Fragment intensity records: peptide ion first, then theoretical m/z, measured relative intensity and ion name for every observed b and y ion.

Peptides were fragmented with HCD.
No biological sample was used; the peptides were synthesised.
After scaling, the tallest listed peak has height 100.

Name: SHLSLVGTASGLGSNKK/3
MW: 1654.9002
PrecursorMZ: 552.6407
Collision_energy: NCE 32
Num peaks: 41
147.113 13 y1
225.098 100 b2
267.156 3 y5^2
275.208 7 y2
319.187 6 b6^2
323.698 12 y6^2
338.182 39 b3
347.698 4 b7^2
352.208 18 y7^2
395.725 40 y8^2
398.222 15 b8^2
425.214 17 b4
431.243 21 y9^2
433.740 4 b9^2
476.283 10 y4
477.256 5 b10^2
481.767 8 y10^2
505.767 1 b11^2
510.278 20 y11^2
533.304 86 y5
538.298 36 b5
559.812 14 y12^2
562.309 1 b12^2
616.354 8 y13^2
637.367 39 b6
646.388 22 y6
659.870 24 y14^2
694.388 29 b7
703.410 64 y7
716.412 33 y15^2
755.405 4 b16^2
790.442 85 y8
795.436 18 b8
861.479 33 y9
866.473 8 b9
953.505 2 b10
962.527 7 y10
1010.527 7 b11
1019.548 27 y11
1118.616 6 y12
1318.733 1 y14

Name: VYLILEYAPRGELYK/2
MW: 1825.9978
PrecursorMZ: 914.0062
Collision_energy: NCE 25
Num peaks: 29
147.113 20 y1
263.139 60 b2
310.176 21 y2
376.223 100 b3
423.260 13 y3
489.307 46 b4
602.391 18 b5
609.324 5 y5
669.856 21 y11^2
702.880 4 b12^2
726.398 34 y12^2
731.434 24 b6
759.422 6 b13^2
765.425 4 y6
782.940 53 y13^2
862.478 75 y7
864.472 21 y14^2
894.497 13 b7
933.515 55 y8
965.534 16 b8
1096.579 67 y9
1218.688 4 b10
1225.621 73 y10
1338.705 86 y11
1404.752 13 b12
1451.789 24 y12
1517.836 20 b13
1564.873 11 y13
1680.900 15 b14

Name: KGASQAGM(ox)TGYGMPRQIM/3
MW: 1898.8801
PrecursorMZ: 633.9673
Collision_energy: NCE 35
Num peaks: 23
150.058 55 y1
186.124 21 b2
257.161 6 b3
263.142 7 y2
300.659 14 b7^2
322.681 11 y5^2
374.176 10 b8^2
424.700 5 b9^2
453.211 5 b10^2
472.251 11 b5
498.244 6 y8^2
543.289 11 b6
563.253 6 b12^2
600.310 35 b7
644.355 100 y5
747.345 13 b8
775.395 13 y6
819.380 12 b16^2
832.417 75 y7
905.415 19 b10
995.480 17 y8
1052.502 13 y9
1153.549 6 y10

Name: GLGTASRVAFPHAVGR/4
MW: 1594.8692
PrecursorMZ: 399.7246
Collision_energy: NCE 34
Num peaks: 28
171.113 18 b2
175.119 17 y1
228.134 2 b3
232.140 7 y2
270.156 29 y5^2
318.682 26 y6^2
322.180 4 b7^2
331.209 24 y3
392.217 2 y7^2
399.560 1 y11^3
400.219 13 b5
402.246 100 y4
423.239 4 y12^3
427.735 1 y8^2
456.921 5 y13^3
475.928 28 y14^3
477.269 1 y9^2
539.305 52 y5
598.836 7 y11^2
634.355 16 y12^2
636.358 34 y6
643.352 29 b7
684.878 1 y13^2
711.386 1 b15^2
713.389 1 y14^2
783.426 3 y7
854.463 3 y8
953.532 1 y9

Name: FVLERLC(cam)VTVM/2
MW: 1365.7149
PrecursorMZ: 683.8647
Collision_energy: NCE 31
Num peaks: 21
150.058 67 y1
247.144 94 b2
249.127 73 y2
350.174 8 y3
360.228 7 b3
449.243 1 y4
459.747 26 b7^2
489.271 2 b4
509.281 11 b8^2
559.805 19 b9^2
609.339 2 b10^2
645.372 21 b5
758.456 19 b6
878.459 8 y7
918.487 42 b7
1007.501 19 y8
1017.555 62 b8
1118.603 100 b9
1120.585 77 y9
1217.671 31 b10
1219.654 3 y10

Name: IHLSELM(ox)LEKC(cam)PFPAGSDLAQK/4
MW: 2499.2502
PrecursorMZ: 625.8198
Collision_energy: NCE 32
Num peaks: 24
147.113 24 y1
251.150 46 b2
275.171 9 y2
346.208 9 y3
364.234 20 b3
420.718 12 b7^2
443.735 50 y9^2
459.293 13 y4
574.320 8 y5
580.309 22 b5
661.352 12 y6
685.844 70 b11^2
693.393 30 b6
718.373 47 y7
734.370 8 b12^2
789.410 36 y8
807.905 13 b13^2
830.922 6 y15^2
840.428 23 b7
886.463 100 y9
953.512 10 b8
1033.531 7 y10
1082.555 15 b9
1210.650 9 b10

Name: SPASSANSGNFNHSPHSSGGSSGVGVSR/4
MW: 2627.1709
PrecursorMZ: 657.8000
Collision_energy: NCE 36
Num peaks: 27
175.119 19 y1
185.092 100 b2
256.129 54 b3
262.151 16 y2
343.161 17 b4
418.241 89 y4
574.331 47 y6
587.284 27 y13^2
635.810 29 y14^2
661.363 29 y7
671.976 12 y21^3
709.990 9 y22^3
747.856 19 y16^2
748.395 26 y8
762.680 13 y24^3
804.877 10 y17^2
805.416 34 y9
862.438 60 y10
878.411 8 y18^2
912.388 10 b19^2
949.470 61 y11
963.944 15 y20^2
1007.460 14 y21^2
1036.502 85 y12
1064.481 10 y22^2
1270.613 58 y14
1357.646 16 y15

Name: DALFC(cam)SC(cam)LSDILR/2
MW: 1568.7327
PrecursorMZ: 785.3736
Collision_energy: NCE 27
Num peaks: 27
175.119 12 y1
187.071 35 b2
288.203 13 y2
300.155 100 b3
401.287 11 y3
438.734 1 y7^2
447.224 19 b4
482.250 1 y8^2
516.314 12 y4
562.265 21 y9^2
603.346 31 y5
607.254 7 b5
635.800 32 y10^2
692.342 10 y11^2
694.286 3 b6
716.430 17 y6
727.860 1 y12^2
854.317 2 b7
876.461 22 y7
963.493 65 y8
967.401 2 b8
1054.433 1 b9
1123.523 81 y9
1169.460 1 b10
1270.592 43 y10
1282.544 1 b11
1383.676 2 y11

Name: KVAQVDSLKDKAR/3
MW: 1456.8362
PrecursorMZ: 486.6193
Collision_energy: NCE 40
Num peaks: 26
175.119 54 y1
228.171 7 b2
246.156 17 y2
299.208 4 b3
309.190 20 y5^2
365.732 8 y6^2
374.251 100 y3
409.248 28 y7^2
427.266 3 b4
466.762 18 y8^2
489.278 91 y4
516.296 24 y9^2
526.335 4 b5
580.325 13 y10^2
615.844 45 y11^2
617.373 77 y5
641.362 7 b6
642.370 4 b12^2
665.378 15 y12^2
728.394 4 b7
730.457 20 y6
817.489 48 y7
932.516 69 y8
1031.584 51 y9
1159.643 4 y10
1230.680 1 y11

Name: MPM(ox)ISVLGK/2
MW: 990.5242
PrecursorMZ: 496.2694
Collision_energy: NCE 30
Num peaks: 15
147.113 6 y1
204.134 14 y2
229.101 2 b2
317.218 7 y3
376.136 2 b3
382.223 2 y7^2
416.287 2 y4
430.749 100 y8^2
489.220 2 b4
503.319 11 y5
576.252 1 b5
616.403 14 y6
675.320 1 b6
763.438 14 y7
860.491 17 y8

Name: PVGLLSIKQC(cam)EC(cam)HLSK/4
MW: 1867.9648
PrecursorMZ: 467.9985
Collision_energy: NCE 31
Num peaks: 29
147.113 30 y1
197.128 54 b2
234.145 36 y2
242.648 5 y4^2
254.150 22 b3
322.663 15 y5^2
347.229 20 y3
367.234 34 b4
397.187 7 y9^3
463.892 8 y11^3
480.318 17 b5
484.288 17 y4
501.587 17 y12^3
508.255 5 b13^3
531.229 8 y8^2
539.281 8 y13^3
558.289 25 y14^3
567.350 17 b6
591.311 11 y15^3
595.276 64 y9^2
644.318 15 y5
651.818 26 y10^2
695.334 100 y11^2
751.876 73 y12^2
808.418 7 y13^2
836.929 31 y14^2
933.392 12 y7
1061.450 11 y8
1189.545 9 y9

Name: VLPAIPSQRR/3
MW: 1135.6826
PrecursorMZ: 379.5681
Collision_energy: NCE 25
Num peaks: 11
175.119 3 y1
213.160 7 b2
322.185 7 y5^2
378.727 7 y6^2
414.246 14 y7^2
462.772 100 y8^2
519.314 1 y9^2
546.311 1 y4
643.363 5 y5
756.448 1 y6
827.485 1 y7